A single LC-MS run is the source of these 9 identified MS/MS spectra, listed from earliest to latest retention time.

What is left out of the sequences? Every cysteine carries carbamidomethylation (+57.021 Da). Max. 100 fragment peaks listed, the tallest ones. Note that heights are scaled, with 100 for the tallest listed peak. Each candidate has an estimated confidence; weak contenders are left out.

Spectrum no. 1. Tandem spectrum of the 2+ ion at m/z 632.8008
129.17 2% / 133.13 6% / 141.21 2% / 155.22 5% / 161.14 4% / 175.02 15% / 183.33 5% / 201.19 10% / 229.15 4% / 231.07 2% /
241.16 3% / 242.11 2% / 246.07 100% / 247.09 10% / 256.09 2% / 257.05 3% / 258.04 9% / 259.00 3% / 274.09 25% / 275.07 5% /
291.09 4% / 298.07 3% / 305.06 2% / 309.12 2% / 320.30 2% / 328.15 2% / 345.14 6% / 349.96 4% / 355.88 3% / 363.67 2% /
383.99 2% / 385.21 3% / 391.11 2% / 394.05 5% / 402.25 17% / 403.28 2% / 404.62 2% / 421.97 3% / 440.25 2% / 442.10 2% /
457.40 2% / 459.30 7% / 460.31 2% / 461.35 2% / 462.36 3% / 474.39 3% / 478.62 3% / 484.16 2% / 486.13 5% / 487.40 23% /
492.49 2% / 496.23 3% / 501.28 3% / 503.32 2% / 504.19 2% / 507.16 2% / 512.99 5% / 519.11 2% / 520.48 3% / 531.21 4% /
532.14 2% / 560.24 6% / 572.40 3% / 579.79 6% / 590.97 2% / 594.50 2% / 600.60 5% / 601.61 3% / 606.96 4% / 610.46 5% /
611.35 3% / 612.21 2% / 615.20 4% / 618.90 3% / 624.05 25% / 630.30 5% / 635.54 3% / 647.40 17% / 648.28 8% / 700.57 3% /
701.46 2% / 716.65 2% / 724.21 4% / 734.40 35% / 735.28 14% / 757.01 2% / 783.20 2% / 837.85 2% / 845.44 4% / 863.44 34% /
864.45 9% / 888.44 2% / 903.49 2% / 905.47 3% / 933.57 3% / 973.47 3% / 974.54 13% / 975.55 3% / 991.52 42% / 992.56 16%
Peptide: CIQESSTNAVR
Assignment confidence: 0.99
Molecular formula: C49H85N17O20S
Cleavages seen: 7 of 10
Assignments: 133.13 -> a1, 175.02 -> y1, 246.07 -> a2, 274.09 -> b2, 385.21 -> b3-NH3, 402.25 -> b3, 403.28 -> b3+i, 459.30 -> y4, 460.31 -> y4+i, 487.40 -> y9-H2O(2+), 503.32 -> a4, 531.21 -> b4, 532.14 -> b4+i, 560.24 -> y5, 624.05 -> precursor-H2O(2+), 630.30 -> y6-NH3, 647.40 -> y6, 648.28 -> y6+i, 734.40 -> y7, 735.28 -> y7+i, 845.44 -> y8-H2O, 863.44 -> y8, 864.45 -> y8+i, 974.54 -> y9-NH3 or b9-NH3, 991.52 -> y9, 992.56 -> y9+i

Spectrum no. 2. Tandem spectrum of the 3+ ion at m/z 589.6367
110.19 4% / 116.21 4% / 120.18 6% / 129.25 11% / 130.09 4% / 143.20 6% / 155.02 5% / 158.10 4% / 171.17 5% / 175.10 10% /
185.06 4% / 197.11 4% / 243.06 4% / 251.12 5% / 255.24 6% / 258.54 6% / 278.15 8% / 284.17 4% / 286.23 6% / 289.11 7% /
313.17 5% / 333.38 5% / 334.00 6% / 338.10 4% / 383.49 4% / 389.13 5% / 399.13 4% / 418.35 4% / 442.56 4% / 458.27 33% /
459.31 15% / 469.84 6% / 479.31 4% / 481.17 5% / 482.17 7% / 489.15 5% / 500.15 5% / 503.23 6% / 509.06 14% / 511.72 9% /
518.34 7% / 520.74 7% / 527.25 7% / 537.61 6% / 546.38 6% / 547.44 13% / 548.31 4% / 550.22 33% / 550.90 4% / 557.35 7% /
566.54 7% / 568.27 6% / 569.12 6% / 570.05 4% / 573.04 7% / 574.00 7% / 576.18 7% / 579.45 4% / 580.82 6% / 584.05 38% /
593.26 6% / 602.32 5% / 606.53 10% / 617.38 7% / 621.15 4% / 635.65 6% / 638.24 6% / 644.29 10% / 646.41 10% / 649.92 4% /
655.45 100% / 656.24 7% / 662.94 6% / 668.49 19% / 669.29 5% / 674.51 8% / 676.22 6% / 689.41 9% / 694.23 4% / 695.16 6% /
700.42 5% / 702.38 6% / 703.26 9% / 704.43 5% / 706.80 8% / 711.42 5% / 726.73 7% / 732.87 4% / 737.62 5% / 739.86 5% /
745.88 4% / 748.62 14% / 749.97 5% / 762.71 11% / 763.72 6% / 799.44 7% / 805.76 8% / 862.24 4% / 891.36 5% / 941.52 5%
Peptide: LGPREDVVRDGDWPR
Assignment confidence: 0.98
Molecular formula: C76H119N25O24
Cleavages seen: 6 of 14
Assignments: 171.17 -> b2, 175.10 -> y1, 458.27 -> y3, 511.72 -> b9(2+), 550.22 -> y9(2+), 584.05 -> precursor-H2O(3+), 646.41 -> b12-H2O(2+), 655.45 -> b12(2+), 668.49 -> b6, 748.62 -> b13(2+)

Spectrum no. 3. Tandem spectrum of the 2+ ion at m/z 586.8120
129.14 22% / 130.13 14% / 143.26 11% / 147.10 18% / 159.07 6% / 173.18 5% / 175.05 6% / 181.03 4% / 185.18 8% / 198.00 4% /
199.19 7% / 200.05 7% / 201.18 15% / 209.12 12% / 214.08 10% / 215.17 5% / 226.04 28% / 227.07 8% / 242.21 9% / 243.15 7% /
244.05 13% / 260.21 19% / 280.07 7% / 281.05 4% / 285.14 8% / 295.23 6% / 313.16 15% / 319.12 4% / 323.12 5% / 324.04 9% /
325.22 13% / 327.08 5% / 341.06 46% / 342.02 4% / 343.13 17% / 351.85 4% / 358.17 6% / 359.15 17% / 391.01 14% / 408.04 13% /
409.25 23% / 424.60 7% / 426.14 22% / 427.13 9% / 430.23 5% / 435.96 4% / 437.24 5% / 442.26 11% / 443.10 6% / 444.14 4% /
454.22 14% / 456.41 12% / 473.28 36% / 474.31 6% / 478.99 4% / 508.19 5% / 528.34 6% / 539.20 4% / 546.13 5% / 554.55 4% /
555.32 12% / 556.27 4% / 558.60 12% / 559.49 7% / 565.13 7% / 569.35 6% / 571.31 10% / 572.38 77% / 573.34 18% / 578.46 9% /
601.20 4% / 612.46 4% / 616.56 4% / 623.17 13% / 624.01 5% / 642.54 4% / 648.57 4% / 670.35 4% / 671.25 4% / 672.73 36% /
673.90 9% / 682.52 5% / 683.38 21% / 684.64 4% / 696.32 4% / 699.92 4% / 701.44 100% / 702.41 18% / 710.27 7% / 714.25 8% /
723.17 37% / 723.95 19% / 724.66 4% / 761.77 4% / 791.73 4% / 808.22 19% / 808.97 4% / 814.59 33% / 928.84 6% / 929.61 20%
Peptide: ENDLEVNVLK
Assignment confidence: 0.99
Molecular formula: C50H85N13O19
Cleavages seen: 7 of 9
Assignments: 129.14 -> y1-H2O, 147.10 -> y1, 226.04 -> b2-H2O, 242.21 -> y2-H2O, 244.05 -> b2, 260.21 -> y2, 341.06 -> b3-H2O, 359.15 -> b3, 408.04 -> y7(2+), 454.22 -> b4-H2O, 473.28 -> y4, 474.31 -> y4+i, 555.32 -> y5-NH3, 556.27 -> y5-NH3+i, 572.38 -> y5, 573.34 -> y5+i, 601.20 -> b5, 683.38 -> y6-H2O or b6-NH3, 701.44 -> y6, 702.41 -> y6+i, 814.59 -> y7, 929.61 -> y8

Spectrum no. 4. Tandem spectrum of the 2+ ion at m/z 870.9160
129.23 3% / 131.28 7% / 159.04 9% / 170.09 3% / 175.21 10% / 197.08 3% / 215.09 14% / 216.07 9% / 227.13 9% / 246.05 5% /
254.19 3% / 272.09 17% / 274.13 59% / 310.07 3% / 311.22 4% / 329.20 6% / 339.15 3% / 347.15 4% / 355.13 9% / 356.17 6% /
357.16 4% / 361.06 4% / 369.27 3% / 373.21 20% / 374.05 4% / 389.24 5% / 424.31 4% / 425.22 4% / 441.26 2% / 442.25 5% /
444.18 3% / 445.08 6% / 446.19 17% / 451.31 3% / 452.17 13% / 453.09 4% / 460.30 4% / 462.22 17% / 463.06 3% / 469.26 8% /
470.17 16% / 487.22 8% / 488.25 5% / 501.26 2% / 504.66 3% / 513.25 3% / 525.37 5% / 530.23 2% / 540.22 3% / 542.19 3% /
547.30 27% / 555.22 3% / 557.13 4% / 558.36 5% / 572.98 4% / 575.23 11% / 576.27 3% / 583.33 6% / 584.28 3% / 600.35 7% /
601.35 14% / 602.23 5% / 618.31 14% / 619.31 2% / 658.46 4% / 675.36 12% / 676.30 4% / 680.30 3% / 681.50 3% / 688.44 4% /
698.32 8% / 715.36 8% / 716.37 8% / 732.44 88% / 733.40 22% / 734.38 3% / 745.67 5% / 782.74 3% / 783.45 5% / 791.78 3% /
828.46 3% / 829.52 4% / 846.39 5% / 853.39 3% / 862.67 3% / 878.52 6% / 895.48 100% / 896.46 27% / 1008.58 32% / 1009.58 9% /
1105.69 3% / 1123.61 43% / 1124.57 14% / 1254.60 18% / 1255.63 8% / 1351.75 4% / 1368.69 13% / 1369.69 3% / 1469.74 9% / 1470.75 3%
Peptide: SAITNMDIYGQTGDVR
Assignment confidence: 0.99
Molecular formula: C72H117N21O27S
Cleavages seen: 14 of 15
Assignments: 131.28 -> a2, 159.04 -> b2, 175.21 -> y1, 254.19 -> b3-H2O, 272.09 -> b3, 274.13 -> y2, 355.13 -> b4-H2O, 373.21 -> b4, 374.05 -> b4+i, 389.24 -> y3, 446.19 -> y4, 469.26 -> b5-H2O, 470.17 -> b5-NH3, 487.22 -> b5, 530.23 -> y5-NH3, 547.30 -> y5, 600.35 -> b6-H2O, 601.35 -> b6-NH3, 602.23 -> b6-NH3+i, 618.31 -> b6, 619.31 -> b6+i, 658.46 -> y6-NH3, 675.36 -> y6, 676.30 -> y6+i, 715.36 -> b7-H2O or y7-NH3, 732.44 -> y7, 733.40 -> b7, 734.38 -> b7+i, 828.46 -> b8-H2O, 829.52 -> b8-NH3, 846.39 -> b8, 878.52 -> y8-NH3, 895.48 -> y8, 896.46 -> y8+i, 1008.58 -> y9, 1123.61 -> y10, 1124.57 -> y10+i, 1254.60 -> y11, 1255.63 -> y11+i, 1368.69 -> y12, 1369.69 -> y12+i, 1469.74 -> y13, 1470.75 -> y13+i

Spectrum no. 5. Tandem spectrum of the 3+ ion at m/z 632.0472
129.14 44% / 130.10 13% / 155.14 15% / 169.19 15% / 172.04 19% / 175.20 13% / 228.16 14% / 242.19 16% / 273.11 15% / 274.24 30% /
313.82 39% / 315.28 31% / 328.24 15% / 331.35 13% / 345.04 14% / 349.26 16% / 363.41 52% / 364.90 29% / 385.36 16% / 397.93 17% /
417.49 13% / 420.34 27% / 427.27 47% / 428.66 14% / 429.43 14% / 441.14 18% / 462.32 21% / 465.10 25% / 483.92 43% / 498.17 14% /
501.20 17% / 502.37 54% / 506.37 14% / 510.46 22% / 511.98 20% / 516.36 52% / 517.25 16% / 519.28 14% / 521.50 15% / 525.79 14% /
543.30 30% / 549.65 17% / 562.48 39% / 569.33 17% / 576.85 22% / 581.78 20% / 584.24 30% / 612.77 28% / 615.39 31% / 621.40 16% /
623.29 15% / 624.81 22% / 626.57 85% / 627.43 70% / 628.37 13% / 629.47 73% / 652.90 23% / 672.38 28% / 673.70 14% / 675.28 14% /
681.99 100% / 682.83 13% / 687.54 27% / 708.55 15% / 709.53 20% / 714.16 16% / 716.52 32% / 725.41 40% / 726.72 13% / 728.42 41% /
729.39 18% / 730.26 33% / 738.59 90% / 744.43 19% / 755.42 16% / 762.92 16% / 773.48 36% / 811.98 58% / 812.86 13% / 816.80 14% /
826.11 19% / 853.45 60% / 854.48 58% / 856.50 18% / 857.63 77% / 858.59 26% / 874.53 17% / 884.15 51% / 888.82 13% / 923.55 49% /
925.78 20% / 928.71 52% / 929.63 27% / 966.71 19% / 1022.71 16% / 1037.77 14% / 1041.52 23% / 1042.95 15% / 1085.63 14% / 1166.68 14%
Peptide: KGAALNAVQIAEVLVNRK
Assignment confidence: 0.99
Molecular formula: C83H148N26O24
Cleavages seen: 10 of 17
Assignments: 129.14 -> b3(2+) or y1-H2O, 169.19 -> b2-NH3, 313.82 -> b7(2+), 315.28 -> y5(2+), 328.24 -> b4, 363.41 -> b8(2+), 364.90 -> y6(2+), 417.49 -> y3, 427.27 -> b9(2+), 429.43 -> y7(2+), 483.92 -> b10(2+), 516.36 -> y4, 517.25 -> y4+i, 519.28 -> b11(2+), 521.50 -> y9(2+), 629.47 -> y5, 725.41 -> b8, 728.42 -> y6, 729.39 -> y6+i, 853.45 -> b9, 857.63 -> y7, 858.59 -> y7+i, 874.53 -> b17(2+) or y17-H2O(2+), 928.71 -> y8, 929.63 -> y8+i, 966.71 -> b10, 1037.77 -> b11, 1041.52 -> y9, 1166.68 -> b12

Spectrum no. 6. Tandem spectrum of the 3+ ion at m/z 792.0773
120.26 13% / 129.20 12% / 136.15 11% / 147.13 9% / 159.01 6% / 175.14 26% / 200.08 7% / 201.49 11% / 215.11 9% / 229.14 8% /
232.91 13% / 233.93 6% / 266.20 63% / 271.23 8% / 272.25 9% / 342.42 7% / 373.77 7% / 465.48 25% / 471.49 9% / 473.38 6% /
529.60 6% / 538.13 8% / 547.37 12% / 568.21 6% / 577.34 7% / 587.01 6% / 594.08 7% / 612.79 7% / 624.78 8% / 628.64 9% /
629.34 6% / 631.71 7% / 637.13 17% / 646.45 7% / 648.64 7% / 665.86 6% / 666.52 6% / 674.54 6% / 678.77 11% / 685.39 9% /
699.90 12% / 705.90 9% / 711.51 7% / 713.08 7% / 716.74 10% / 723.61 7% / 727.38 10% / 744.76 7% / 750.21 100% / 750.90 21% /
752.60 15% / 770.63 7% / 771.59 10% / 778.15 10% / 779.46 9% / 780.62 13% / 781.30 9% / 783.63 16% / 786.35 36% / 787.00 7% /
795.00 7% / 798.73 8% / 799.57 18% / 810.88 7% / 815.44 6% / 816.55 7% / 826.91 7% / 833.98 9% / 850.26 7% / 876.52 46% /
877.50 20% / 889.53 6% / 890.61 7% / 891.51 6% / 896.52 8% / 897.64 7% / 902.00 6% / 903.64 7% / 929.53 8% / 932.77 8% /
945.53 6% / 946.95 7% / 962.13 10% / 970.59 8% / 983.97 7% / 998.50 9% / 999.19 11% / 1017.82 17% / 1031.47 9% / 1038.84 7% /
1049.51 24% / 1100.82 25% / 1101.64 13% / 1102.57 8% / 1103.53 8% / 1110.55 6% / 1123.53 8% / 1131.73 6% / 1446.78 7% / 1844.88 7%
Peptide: LFTGWRDPELTELGIDEARR
Assignment confidence: 0.90
Molecular formula: C105H164N30O33
Cleavages seen: 7 of 19
Assignments: 120.26 -> imm F, 159.01 -> imm W, 175.14 -> y1, 266.20 -> y4(2+), 465.48 -> y8(2+), 577.34 -> a5, 629.34 -> y5-NH3, 637.13 -> y11(2+), 646.45 -> y5, 723.61 -> b12(2+), 750.21 -> y13(2+), 786.35 -> precursor-H2O(3+), 816.55 -> y7, 876.52 -> b7, 877.50 -> b7+i, 929.53 -> y8, 945.53 -> a8, 1100.82 -> b19(2+)

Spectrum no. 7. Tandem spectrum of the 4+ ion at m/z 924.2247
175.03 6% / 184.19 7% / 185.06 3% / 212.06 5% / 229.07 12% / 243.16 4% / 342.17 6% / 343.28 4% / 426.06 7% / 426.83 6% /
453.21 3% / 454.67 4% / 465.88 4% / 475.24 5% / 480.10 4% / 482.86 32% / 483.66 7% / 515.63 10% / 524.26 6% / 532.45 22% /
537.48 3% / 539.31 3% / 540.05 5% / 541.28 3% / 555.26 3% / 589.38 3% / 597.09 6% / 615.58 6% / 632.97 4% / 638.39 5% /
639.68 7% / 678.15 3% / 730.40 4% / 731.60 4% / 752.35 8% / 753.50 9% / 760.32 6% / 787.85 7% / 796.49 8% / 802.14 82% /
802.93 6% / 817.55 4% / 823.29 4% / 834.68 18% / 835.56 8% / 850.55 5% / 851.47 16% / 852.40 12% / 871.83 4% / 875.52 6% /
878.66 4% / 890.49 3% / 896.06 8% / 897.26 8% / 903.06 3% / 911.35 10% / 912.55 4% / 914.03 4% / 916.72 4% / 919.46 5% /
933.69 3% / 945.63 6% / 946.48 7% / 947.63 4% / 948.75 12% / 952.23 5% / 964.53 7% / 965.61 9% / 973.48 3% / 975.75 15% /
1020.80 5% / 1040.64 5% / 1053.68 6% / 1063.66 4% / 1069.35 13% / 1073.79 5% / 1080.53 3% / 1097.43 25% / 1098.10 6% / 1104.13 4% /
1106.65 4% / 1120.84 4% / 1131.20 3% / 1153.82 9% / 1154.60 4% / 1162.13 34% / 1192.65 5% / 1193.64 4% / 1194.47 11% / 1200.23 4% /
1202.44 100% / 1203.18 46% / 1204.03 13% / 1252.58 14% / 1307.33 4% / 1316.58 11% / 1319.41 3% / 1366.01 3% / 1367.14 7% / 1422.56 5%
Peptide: NPPDDVNVIVEVPLGGEPIKYEMDKDAGTLVVDR
Assignment confidence: 0.99
Molecular formula: C162H261N41O55S
Cleavages seen: 14 of 33
Assignments: 175.03 -> y1, 184.19 -> a2, 212.06 -> b2, 482.86 -> b9(2+), 532.45 -> b10(2+), 539.31 -> b5, 638.39 -> b6, 752.35 -> b7, 802.14 -> y22(3+), 851.47 -> b8, 945.63 -> y9, 946.48 -> b9-H2O, 947.63 -> b9-H2O+i, 948.75 -> y26(3+), 964.53 -> b9, 975.75 -> y17(2+), 1063.66 -> b10, 1097.43 -> y20(2+), 1153.82 -> y21(2+), 1192.65 -> b11, 1193.64 -> b11+i, 1202.44 -> y22(2+), 1316.58 -> y24(2+)

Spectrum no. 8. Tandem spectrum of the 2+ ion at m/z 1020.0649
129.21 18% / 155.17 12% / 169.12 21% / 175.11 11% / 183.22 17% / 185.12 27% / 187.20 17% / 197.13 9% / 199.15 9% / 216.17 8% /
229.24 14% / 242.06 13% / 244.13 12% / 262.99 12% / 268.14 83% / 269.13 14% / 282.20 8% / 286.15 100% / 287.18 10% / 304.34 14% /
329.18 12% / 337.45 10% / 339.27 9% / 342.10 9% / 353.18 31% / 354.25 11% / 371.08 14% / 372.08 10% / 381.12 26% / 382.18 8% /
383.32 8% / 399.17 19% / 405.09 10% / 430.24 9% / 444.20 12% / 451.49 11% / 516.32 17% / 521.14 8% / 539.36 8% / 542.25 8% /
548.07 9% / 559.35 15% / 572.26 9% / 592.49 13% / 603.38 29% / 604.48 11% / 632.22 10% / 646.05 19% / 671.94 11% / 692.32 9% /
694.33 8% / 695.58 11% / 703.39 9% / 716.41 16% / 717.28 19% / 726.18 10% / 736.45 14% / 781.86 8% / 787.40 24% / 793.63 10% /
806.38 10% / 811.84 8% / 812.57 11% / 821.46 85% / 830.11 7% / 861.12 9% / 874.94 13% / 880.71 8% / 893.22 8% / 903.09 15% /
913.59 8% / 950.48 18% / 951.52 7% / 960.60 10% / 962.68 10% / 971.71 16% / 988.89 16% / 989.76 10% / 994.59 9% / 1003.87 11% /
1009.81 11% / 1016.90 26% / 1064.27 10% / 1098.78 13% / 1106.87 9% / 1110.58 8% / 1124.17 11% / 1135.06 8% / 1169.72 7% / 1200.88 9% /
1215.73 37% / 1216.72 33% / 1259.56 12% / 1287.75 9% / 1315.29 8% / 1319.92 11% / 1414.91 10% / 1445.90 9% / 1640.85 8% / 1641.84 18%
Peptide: LATIPVGTAPFALALSPDER
Assignment confidence: 0.99
Molecular formula: C93H151N23O28
Cleavages seen: 11 of 19
Assignments: 175.11 -> y1, 185.12 -> b2, 268.14 -> b3-H2O, 286.15 -> b3, 304.34 -> y2, 399.17 -> b4, 516.32 -> y4, 603.38 -> y5, 604.48 -> y5+i, 716.41 -> y6, 787.40 -> y7, 806.38 -> b9-H2O, 811.84 -> y16-H2O(2+), 971.71 -> y9, 1215.73 -> y11, 1216.72 -> y11+i, 1640.85 -> y16

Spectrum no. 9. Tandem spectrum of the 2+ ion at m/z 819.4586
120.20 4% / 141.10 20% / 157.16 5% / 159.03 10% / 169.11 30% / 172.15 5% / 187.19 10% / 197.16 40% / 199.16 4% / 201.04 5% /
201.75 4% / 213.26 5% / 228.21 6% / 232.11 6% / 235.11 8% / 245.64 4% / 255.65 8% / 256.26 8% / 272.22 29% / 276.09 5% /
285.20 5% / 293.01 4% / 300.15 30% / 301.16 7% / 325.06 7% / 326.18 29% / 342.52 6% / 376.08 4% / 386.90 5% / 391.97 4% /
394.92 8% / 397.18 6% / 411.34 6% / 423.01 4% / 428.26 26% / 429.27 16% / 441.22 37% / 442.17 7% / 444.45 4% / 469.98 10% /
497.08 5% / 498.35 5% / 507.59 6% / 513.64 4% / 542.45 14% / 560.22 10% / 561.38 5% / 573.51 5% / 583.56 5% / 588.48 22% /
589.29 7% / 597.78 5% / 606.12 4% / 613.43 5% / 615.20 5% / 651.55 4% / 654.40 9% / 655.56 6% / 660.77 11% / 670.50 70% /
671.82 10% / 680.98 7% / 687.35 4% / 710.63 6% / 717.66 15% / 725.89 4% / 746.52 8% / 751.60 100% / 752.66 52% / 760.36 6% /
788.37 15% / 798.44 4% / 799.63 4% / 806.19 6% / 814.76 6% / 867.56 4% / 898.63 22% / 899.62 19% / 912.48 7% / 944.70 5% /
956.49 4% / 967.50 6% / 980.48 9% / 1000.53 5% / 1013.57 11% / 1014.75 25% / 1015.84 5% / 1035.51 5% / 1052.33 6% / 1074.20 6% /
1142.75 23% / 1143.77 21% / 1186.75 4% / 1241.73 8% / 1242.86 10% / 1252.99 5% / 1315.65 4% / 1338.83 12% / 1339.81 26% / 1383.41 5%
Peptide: LWPVEDFPLLPVGR
Assignment confidence: 0.99
Molecular formula: C80H120N18O19
Cleavages seen: 9 of 13
Assignments: 120.20 -> imm F, 157.16 -> y1-H2O, 159.03 -> imm W, 232.11 -> y2, 272.22 -> a2, 300.15 -> b2, 397.18 -> b3, 411.34 -> y4-NH3, 428.26 -> y4, 654.40 -> y6, 751.60 -> y7, 752.66 -> y7+i, 898.63 -> y8, 1013.57 -> y9, 1142.75 -> y10, 1143.77 -> y10+i, 1241.73 -> y11, 1338.83 -> y12

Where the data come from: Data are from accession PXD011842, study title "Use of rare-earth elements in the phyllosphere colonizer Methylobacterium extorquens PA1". The sample comes from Methylorubrum extorquens PA1. The sample: strain: PA1; material: bacterial cells. Proteolysis: trypsin. The spectra come from Orbitrap Fusion, and fragmentation was by HCD. Fragment m/z values are accurate only to about 0.5.